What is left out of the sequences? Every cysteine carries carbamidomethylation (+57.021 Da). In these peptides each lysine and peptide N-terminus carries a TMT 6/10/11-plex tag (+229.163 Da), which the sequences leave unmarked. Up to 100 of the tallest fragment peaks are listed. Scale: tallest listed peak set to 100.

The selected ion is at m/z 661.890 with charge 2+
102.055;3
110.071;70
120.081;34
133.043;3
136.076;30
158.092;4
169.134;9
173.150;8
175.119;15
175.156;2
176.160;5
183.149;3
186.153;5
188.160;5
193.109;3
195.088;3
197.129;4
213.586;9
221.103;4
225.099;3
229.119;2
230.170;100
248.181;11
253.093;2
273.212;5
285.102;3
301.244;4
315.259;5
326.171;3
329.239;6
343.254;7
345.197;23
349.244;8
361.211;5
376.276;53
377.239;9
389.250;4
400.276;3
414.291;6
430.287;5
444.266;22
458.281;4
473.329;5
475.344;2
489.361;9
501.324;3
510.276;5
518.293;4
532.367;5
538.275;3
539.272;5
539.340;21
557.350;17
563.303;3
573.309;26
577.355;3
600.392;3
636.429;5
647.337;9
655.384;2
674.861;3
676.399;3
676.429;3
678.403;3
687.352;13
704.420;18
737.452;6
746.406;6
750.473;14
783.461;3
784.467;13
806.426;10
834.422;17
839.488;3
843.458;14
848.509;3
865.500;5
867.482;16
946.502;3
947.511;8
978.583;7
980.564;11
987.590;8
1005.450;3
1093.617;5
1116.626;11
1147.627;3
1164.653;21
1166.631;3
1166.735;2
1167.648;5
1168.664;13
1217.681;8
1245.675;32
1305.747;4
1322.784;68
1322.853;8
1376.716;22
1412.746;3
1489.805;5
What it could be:
#1 DLN[Deamidated]NFIK (99%)
Formula: C55[13C]8H101N11[15N]2O17
Share of listed intensity explained: 32%
Cleavages seen: 6 of 6
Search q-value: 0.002
Protein match: Sciellin (SCEL, O95171)
Location: 409-415
Precursor neutral mass: 1321.765 Da
Order not fixed by the main ion series: none
Assignments: y1 = 376.28; y2 = 489.36; y3 = 636.43; y4 = 750.47; y5 = 865.50; y6 = 978.58; b1 = 345.20; b2 = 458.28; b3 = 573.31; b4 = 687.35; b5 = 834.42; b6 = 947.51; a2 = 430.29; a5 = 806.43; imm F = 120.08; intact tag = 230.17

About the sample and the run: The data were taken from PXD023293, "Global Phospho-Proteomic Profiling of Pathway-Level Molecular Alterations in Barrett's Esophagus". Sample organism: Homo sapiens. Experimental condition: material: esophageal biopsy; multiplexed: Barrett's esophagus, paired adjacent normal and non-Barrett's control biopsies. The digest was prepared with trypsin. Instrument for these spectra: Q Exactive HF-X. Fragments with a clear isotope pattern were recalculated as singly charged ions.